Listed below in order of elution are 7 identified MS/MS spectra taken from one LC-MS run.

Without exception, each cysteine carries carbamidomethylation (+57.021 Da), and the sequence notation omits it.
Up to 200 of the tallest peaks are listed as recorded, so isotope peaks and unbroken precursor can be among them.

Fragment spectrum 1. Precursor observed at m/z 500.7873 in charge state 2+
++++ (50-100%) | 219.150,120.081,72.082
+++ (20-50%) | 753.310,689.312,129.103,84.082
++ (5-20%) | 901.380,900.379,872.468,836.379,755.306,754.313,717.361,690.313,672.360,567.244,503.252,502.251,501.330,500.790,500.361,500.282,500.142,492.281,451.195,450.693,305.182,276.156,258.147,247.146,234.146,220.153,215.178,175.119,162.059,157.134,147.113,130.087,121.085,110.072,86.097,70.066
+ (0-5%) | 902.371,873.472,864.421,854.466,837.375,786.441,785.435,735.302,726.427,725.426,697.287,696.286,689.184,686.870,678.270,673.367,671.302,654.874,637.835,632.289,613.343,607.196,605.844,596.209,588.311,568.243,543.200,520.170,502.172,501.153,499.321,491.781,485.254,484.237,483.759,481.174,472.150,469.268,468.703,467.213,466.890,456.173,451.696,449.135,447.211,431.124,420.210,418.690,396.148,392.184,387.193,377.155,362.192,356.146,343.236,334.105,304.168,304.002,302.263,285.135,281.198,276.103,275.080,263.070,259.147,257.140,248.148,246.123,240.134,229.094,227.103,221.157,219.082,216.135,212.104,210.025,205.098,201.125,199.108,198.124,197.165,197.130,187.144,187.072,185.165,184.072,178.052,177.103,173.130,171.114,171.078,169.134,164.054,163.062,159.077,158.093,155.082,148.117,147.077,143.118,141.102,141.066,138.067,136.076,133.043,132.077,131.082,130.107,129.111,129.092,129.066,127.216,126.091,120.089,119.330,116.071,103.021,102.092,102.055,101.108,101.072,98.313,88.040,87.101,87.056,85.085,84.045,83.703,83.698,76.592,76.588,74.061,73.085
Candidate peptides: {"KSIGLPEEK": 0.90}
PTMs: none
Precursor error: -0.0 ppm
Species: Ectocarpus siliculosus
Stretches of unproven order: G4-E7
Fragment annotation: y1 +K at 147.113 | y2 +E at 276.156 | y6 at 672.360 | y7 +I at 785.435 | y8 +S at 872.468 | b2 +KS at 216.135 | b7 at 725.426 | b8 +E at 854.466 | y1-H2O at 129.103 | y1-NH3 at 130.087 | y2-H2O at 258.147 | y3-H2O at 387.193 | y4-H2O at 484.237 | b2-H2O at 198.124 | b2-NH3 at 199.108 | a1 at 101.108 | precursor-H2O^2+ at 491.781 | precursor-NH3^2+ at 492.281 | precursor^2+ at 500.790 | immonium P at 70.066 | immonium E-H2O at 84.045 | immonium K-NH3 at 84.082 | immonium L/I at 86.097 | immonium E at 102.055 | immonium K-NH3 isotope at 85.085 | immonium L/I isotope at 87.101 | y1-H2O isotope at 130.107 | y1 isotope at 148.117 | y2-H2O isotope at 259.147 | y6 isotope at 673.367 | y7 isotope at 786.441 | y8 isotope at 873.472
Apparently also in the isolation window: VFGEM(+15.99)DASK, 2+, precursor 500.23. Ions: y2 at 234.146 | b2 at 247.146 | b3 at 304.168 | y3 at 305.182 | y4 at 420.210 | y5 at 567.244 | y6 at 696.286 | y7 at 753.310 | y8 at 900.379

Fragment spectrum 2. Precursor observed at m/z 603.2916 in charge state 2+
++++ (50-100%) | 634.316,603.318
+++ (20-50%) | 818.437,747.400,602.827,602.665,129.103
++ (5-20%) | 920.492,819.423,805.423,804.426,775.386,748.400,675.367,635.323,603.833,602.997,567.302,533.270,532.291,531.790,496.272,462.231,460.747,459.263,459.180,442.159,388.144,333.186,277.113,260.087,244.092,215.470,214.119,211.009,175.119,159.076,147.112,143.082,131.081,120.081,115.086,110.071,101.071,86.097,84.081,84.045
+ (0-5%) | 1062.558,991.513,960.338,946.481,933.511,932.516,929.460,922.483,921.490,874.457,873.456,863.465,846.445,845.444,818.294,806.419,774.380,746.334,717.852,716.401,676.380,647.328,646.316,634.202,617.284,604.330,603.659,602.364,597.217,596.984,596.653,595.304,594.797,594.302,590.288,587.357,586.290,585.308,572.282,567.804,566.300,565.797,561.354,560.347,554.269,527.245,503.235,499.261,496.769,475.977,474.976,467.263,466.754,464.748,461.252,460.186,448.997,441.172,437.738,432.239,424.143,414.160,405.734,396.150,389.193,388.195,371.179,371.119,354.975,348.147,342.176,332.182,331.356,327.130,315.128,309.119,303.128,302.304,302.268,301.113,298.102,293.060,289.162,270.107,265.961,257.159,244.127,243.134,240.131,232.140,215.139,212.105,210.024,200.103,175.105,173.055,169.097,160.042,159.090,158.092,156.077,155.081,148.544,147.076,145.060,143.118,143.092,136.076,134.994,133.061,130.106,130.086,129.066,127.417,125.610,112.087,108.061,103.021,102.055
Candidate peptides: {"SGDQAITAETGR": 0.99}
PTMs: none
Precursor error: +0.2 ppm
Species: Ectocarpus siliculosus
Stretches of unproven order: S1-G2
Fragment annotation: y1 +R at 175.119 | y2 +G at 232.140 | y3 +T at 333.186 | y4 +E at 462.231 | y5 +A at 533.270 | y6 +T at 634.316 | y7 +I at 747.400 | y8 +A at 818.437 | y9 +Q at 946.481 | b2 +SG at 145.060 | b3 +D at 260.087 | b4 +Q at 388.144 | b5 +A at 459.180 | y1-NH3 at 158.092 | y6-NH3 at 617.284 | y9-NH3 at 929.460 | y9-H2O^2+ at 464.748 | b4-NH3 at 371.119 | b5-H2O at 441.172 | b5-NH3 at 442.159 | int(GDQ) at 301.113 | int(DQA) at 315.128 | immonium E-H2O at 84.045 | immonium L/I at 86.097 | immonium Q at 101.071 | immonium E at 102.055 | immonium R-NH3 at 112.087 | b5 isotope at 460.186 | y6 isotope at 635.323 | y7 isotope at 748.400

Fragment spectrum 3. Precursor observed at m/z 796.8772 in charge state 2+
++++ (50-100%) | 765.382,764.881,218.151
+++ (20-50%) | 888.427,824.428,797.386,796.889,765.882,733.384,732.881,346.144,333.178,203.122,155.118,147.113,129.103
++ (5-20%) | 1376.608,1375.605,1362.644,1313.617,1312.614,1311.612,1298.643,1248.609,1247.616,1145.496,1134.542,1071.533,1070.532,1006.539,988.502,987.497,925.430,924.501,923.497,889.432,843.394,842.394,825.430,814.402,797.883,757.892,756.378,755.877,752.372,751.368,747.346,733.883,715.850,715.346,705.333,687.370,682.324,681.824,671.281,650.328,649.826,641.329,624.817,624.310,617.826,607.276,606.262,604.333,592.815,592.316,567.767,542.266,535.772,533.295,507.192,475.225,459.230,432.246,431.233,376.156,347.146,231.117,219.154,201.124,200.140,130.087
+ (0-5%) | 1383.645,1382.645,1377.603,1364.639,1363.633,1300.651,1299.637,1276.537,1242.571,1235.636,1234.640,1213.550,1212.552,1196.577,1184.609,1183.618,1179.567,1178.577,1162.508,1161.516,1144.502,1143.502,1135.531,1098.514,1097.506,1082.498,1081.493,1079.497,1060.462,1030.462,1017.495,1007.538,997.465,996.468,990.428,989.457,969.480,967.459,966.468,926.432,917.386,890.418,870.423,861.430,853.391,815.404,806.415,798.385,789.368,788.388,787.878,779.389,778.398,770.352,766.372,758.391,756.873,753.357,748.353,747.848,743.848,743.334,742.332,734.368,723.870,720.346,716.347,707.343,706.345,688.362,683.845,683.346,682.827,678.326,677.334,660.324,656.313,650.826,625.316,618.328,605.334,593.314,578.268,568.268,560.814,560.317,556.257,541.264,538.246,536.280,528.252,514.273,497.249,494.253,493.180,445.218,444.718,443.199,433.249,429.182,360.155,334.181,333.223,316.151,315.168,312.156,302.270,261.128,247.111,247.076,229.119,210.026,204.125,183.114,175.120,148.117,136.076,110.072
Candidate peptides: {"VMDLM(+15.99)VHM(+15.99)ATVDAK": 0.99}
PTMs: oxidation on M5 and oxidation on M8
Precursor error: -0.6 ppm
Species: Ectocarpus siliculosus
Stretches of unproven order: none
Fragment annotation: y1 +K at 147.113 | y2 +A at 218.151 | y3 +D at 333.178 | y4 +V at 432.246 | y5 +T at 533.295 | y6 +A at 604.333 | y7 +M(+15.99) at 751.368 | y8 +H at 888.427 | y8^2+ at 444.718 | y9 +V at 987.497 | y9^2+ at 494.253 | y10 +M(+15.99) at 1134.542 | y10^2+ at 567.767 | y11 +L at 1247.616 | y11^2+ at 624.310 | y12 +D at 1362.644 | y12^2+ at 681.824 | y13^2+ +M at 747.346 | b2 +VM at 231.117 | b3 +D at 346.144 | b4 +L at 459.230 | b5 +M(+15.99) at 606.262 | b6 +V at 705.333 | b7 +H at 842.394 | b9 +M(+15.99)A at 1060.462 | b10 +T at 1161.516 | b12 +VD at 1375.605 | y1-H2O at 129.103 | y1-NH3 at 130.087 | y2-H2O at 200.140 | y2-NH3 at 201.124 | y3-H2O at 315.168 | y3-NH3 at 316.151 | y7-CH4SO at 687.370 | y8-CH4SO at 824.428 | y8-H2O at 870.423 | y9-CH4SO at 923.497 | y9-H2O at 969.480 | y10-CH4SO at 1070.532 | y10-CH4SO^2+ at 535.772 | y11-CH4SO at 1183.618 | y11-CH4SO^2+ at 592.316 | y12-CH4SO at 1298.643 | y12-CH4SO^2+ at 649.826 | y13-CH4SO^2+ at 715.346 | b5-CH4SO at 542.266 | b7-CH4SO at 778.398 | b8-CH4SO at 925.430 | b9-CH4SO at 996.468 | b10-H2O at 1143.502 | b11-CH4SO at 1196.577 | b11-H2O at 1242.571 | b12-CH4SO at 1311.612 | b13-CH4SO at 1382.645 | a2 at 203.122 | a4 at 431.233 | a5 at 578.268 | a6 at 677.334 | a7 at 814.402 | precursor-CH4SO^2+ at 764.881 | precursor-H2O^2+ at 787.878 | int(DL) at 229.119 | int(MD) at 247.076 | int(M(+15.99)V) at 247.111 | int(LM(+15.99)) at 261.128 | int(DLM(+15.99)) at 376.156 | int(DLM(+15.99)V) at 475.225 | int(MDLM(+15.99)) at 507.192 | immonium H at 110.072 | y1 isotope at 148.117 | a2 isotope at 204.125 | y2 isotope at 219.154 | y3 isotope at 334.181 | b3 isotope at 347.146 | y4 isotope at 433.249 | y8^2+ isotope at 445.218 | y10^2+ isotope at 568.268 | y11-CH4SO^2+ isotope at 592.815 | y11-CH4SO^2+ 2nd isotope at 593.314 | y6 isotope at 605.334 | y11^2+ isotope at 624.817 | y11^2+ 2nd isotope at 625.316 | y12-CH4SO^2+ isotope at 650.328 | y12-CH4SO^2+ 2nd isotope at 650.826 | y12^2+ isotope at 682.324 | y12^2+ 2nd isotope at 682.827 | y13-CH4SO^2+ isotope at 715.850 | y13-CH4SO^2+ 2nd isotope at 716.347 | y13^2+ isotope at 747.848 | y13^2+ 2nd isotope at 748.353 | y7 isotope at 752.372 | precursor-CH4SO^2+ isotope at 765.382 | precursor-CH4SO^2+ 2nd isotope at 765.882 | a7 isotope at 815.404 | y8-CH4SO isotope at 825.430 | b7 isotope at 843.394 | y8 isotope at 889.432 | y9-CH4SO isotope at 924.501 | b8-CH4SO isotope at 926.432 | y9 isotope at 988.502 | b9-CH4SO isotope at 997.465 | y10-CH4SO isotope at 1071.533 | b10-H2O isotope at 1144.502 | y11 isotope at 1248.609 | y12-CH4SO isotope at 1299.637 | y12-CH4SO 2nd isotope at 1300.651 | b12-CH4SO isotope at 1312.614 | b12-CH4SO 2nd isotope at 1313.617 | b12 isotope at 1376.608 | b12 2nd isotope at 1377.603 | b13-CH4SO isotope at 1383.645

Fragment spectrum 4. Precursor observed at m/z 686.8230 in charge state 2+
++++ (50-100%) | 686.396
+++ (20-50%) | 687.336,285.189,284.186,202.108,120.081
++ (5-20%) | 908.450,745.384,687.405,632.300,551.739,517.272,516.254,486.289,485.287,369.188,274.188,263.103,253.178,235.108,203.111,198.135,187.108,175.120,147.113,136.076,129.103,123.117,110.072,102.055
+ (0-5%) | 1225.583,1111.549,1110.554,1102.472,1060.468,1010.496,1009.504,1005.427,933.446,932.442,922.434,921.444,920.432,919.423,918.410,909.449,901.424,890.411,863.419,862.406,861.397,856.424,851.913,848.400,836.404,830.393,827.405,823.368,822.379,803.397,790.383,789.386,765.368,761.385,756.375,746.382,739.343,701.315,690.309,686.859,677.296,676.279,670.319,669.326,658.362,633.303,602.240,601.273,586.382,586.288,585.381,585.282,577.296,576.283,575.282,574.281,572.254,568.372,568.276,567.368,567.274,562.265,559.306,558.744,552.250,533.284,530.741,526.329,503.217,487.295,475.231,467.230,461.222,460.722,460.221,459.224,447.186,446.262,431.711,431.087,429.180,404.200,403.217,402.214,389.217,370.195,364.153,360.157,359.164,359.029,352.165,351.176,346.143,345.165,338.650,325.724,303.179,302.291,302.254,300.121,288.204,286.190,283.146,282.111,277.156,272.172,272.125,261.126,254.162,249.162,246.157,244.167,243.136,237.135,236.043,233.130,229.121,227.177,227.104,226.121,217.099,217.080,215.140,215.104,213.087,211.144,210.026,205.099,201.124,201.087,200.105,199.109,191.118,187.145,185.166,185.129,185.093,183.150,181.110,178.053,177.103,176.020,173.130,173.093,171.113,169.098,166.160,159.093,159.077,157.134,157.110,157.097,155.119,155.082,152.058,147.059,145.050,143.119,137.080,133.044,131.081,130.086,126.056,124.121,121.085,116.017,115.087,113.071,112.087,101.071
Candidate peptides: {"FDTTYLDQDVR": 0.99}
PTMs: none
Precursor error: +0.6 ppm
Species: Ectocarpus siliculosus
Stretches of unproven order: none
Fragment annotation: y1 +R at 175.120 | y2 +V at 274.188 | y3 +D at 389.217 | y4 +Q at 517.272 | y5 +D at 632.300 | y6 +L at 745.384 | y7 +Y at 908.450 | y8 +T at 1009.504 | y9 +T at 1110.554 | y10 +D at 1225.583 | b2 +FD at 263.103 | b3 +T at 364.153 | y1-H2O at 157.110 | b3-H2O at 346.143 | b4-H2O at 447.186 | a2 at 235.108 | immonium Q at 101.071 | immonium R-NH3 at 112.087 | immonium F at 120.081 | immonium Y at 136.076 | immonium F isotope at 121.085 | immonium Y isotope at 137.080 | y5 isotope at 633.303 | y6 isotope at 746.382 | y7 isotope at 909.449 | y9 isotope at 1111.549

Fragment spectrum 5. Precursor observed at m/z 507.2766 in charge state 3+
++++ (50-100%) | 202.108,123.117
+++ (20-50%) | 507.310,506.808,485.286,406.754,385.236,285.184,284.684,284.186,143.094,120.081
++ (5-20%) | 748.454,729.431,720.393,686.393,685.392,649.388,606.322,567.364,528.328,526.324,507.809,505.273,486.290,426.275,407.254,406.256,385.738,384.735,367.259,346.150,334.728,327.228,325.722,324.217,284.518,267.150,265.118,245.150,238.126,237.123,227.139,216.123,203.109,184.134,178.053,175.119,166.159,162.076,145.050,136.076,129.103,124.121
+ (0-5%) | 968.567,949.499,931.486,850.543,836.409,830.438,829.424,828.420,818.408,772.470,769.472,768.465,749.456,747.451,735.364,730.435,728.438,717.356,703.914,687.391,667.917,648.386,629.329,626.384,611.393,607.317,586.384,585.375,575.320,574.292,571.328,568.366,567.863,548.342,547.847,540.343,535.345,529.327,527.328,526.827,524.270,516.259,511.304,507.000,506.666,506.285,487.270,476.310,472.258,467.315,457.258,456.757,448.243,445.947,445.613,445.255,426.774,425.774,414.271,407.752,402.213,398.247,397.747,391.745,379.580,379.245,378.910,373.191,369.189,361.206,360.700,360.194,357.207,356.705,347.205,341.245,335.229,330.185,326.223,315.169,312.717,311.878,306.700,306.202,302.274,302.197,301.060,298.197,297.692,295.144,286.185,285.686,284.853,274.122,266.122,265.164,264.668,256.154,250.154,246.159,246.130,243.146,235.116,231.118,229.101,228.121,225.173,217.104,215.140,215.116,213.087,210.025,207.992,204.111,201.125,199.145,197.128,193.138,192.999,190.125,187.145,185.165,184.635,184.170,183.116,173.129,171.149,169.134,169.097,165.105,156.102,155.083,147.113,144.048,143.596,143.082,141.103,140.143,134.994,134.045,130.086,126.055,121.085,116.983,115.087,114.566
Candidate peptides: {"AAMVVVLTETGTTAR": 0.90}
PTMs: none
Precursor error: +0.3 ppm
Species: Ectocarpus siliculosus
Stretches of unproven order: G11-T12
Fragment annotation: y1 +R at 175.119 | y2 +A at 246.159 | y3 +T at 347.205 | y5 +GT at 505.273 | y6 +T at 606.322 | y7 +E at 735.364 | y8 +T at 836.409 | y9 +L at 949.499 | b2 +AA at 143.082 | b3 +M at 274.122 | b4 +V at 373.191 | b5 +V at 472.258 | b6 +V at 571.328 | y7-H2O at 717.356 | y8-H2O at 818.408 | y9-H2O at 931.486 | a2 at 115.087 | a3 at 246.130

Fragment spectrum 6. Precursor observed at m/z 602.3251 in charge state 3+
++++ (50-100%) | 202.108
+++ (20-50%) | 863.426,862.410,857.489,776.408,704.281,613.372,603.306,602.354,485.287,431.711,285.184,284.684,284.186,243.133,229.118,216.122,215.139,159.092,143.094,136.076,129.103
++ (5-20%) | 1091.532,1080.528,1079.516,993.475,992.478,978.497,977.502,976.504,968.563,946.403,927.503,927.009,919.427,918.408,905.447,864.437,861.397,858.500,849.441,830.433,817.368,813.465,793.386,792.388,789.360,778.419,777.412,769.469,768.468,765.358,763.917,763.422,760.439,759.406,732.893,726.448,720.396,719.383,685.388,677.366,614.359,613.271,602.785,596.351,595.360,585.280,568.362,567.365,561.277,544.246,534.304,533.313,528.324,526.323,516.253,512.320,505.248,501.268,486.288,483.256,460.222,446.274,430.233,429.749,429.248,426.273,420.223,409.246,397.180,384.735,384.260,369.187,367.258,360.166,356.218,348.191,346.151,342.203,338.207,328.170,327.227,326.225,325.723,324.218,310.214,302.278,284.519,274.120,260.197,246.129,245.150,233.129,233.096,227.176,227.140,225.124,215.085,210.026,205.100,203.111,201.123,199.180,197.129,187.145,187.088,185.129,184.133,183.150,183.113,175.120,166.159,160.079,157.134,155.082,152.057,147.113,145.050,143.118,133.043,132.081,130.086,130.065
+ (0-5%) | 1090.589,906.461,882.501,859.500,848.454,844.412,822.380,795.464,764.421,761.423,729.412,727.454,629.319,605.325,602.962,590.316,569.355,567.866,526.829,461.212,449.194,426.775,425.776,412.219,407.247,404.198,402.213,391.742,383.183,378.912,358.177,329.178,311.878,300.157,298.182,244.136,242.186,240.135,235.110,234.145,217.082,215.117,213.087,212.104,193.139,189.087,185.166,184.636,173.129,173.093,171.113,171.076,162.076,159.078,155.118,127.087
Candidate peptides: {"KGVVQTLSSEGWSWIK": 0.99}
PTMs: none
Precursor error: +0.9 ppm
Species: Ectocarpus siliculosus
Stretches of unproven order: K1-V4
Fragment annotation: y1 +K at 147.113 | y2 +I at 260.197 | y3 +W at 446.274 | y4 +S at 533.313 | y5 +W at 719.383 | y6 +G at 776.408 | y7 +E at 905.447 | y8 +S at 992.478 | y9 +S at 1079.516 | b4 at 384.260 | b5 +Q at 512.320 | b6 +T at 613.372 | b7 +L at 726.448 | b8^2+ +S at 407.247 | y1-H2O at 129.103 | y1-NH3 at 130.086 | y2-H2O at 242.186 | y3-NH3 at 429.248 | y15-NH3^2+ at 830.433 | b6-H2O at 595.360 | b6-NH3 at 596.351 | b6-H2O^2+ at 298.182 | b8-H2O at 795.464 | b9-H2O at 882.501 | immonium W at 159.092 | b7 isotope at 727.454 | y6 isotope at 777.412 | y6 2nd isotope at 778.419 | y8 isotope at 993.475 | y9 isotope at 1080.528

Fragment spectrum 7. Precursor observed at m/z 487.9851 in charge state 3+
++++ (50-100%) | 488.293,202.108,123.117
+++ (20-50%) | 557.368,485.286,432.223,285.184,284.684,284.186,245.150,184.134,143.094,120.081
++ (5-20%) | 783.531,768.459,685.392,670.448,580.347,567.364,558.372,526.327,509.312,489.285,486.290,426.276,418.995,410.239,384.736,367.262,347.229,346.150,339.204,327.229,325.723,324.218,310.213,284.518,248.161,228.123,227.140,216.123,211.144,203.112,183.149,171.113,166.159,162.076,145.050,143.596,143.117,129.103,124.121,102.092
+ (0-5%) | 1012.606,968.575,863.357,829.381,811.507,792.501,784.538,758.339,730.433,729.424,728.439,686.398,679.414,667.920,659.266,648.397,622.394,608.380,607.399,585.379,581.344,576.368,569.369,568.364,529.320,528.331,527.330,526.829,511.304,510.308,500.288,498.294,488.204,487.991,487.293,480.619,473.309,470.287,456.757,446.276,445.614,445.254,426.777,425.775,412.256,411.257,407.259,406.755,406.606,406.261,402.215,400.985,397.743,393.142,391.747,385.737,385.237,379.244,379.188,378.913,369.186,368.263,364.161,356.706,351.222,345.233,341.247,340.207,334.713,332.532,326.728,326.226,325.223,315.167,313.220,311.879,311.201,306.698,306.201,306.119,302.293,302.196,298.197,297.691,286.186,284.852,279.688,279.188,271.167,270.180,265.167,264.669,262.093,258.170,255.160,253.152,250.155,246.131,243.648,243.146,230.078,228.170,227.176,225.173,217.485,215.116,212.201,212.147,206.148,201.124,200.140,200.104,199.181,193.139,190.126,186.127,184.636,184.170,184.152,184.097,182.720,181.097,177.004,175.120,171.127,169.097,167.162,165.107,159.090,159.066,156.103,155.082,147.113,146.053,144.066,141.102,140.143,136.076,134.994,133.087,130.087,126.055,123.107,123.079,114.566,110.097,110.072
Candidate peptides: {"VAPLQAVIIPIVTK": 0.90}
PTMs: none
Precursor error: +0.3 ppm
Species: Ectocarpus siliculosus
Stretches of unproven order: V1-A2, P3-Q5, P10-I11
Fragment annotation: y1 +K at 147.113 | y2 +T at 248.161 | y3 +V at 347.229 | y5 +PI at 557.368 | y5^2+ at 279.188 | y6 +I at 670.448 | y7 +I at 783.531 | b2 +VA at 171.113 | b5 +PLQ at 509.312 | b6 +A at 580.347 | b7 +V at 679.414 | b8 +I at 792.501 | y1-H2O at 129.103 | y1-NH3 at 130.087 | y5-H2O^2+ at 270.180 | b3-H2O at 250.155 | a2 at 143.117 | y5^2+ isotope at 279.688 | y5 isotope at 558.372 | y7 isotope at 784.538

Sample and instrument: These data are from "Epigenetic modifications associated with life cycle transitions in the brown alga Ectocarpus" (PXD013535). Species sampled: Ectocarpus siliculosus. Sample conditions: strain: Ec32; material: histones from isolated nuclei; extract: acid-extracted histones, SDS-PAGE gel band, protease digest. Enzymatic digestion was performed using trypsin. Spectra from Q Exactive HF-X, fragmentation method HCD.